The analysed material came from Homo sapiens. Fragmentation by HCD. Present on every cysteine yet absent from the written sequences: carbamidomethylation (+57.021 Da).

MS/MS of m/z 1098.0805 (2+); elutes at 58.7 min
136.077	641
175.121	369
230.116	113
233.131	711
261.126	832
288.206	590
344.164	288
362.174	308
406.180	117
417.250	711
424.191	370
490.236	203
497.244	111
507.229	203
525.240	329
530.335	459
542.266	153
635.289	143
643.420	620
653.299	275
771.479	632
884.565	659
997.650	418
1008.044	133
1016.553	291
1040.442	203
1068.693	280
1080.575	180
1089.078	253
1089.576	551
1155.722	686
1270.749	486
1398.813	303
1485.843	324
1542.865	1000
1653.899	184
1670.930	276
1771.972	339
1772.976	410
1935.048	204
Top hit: YPYTQGSQDSALLQLLEIR, probability 0.50; or YPYTQGSQDSALLQLIELR, probability 0.50
The sequence fits with Ile and with Leu.
Peak labels for the first candidate: 136.077 -> immonium Y, 175.121 -> y1+, 230.116 -> int(TQ), 233.131 -> a2+, 261.126 -> b2+, 288.206 -> y2+, 344.164 -> int(PYT-H2O), 362.174 -> int(PYT), 406.180 -> b3-H2O+, 417.250 -> y3+, 424.191 -> b3+, 490.236 -> int(PYTQ), 497.244 -> a4+, 507.229 -> b4-H2O+, 525.240 -> b4+, 530.335 -> y4+, 635.289 -> b5-H2O+, 643.420 -> y5+, 653.299 -> b5+, 771.479 -> y6+, 884.565 -> y7+, 997.650 -> y8+, 1008.044 -> y18-NH3++, 1016.553 -> y18++, 1040.442 -> b9+, 1068.693 -> y9+, 1089.078 -> parent-H2O++, 1089.576 -> parent-NH3++, 1155.722 -> y10+, 1270.749 -> y11+, 1398.813 -> y12+, 1485.843 -> y13+, 1542.865 -> y14+, 1653.899 -> y15-NH3+, 1670.930 -> y15+, 1771.972 -> y16+, 1772.976 -> y16+ isotope, 1935.048 -> y17+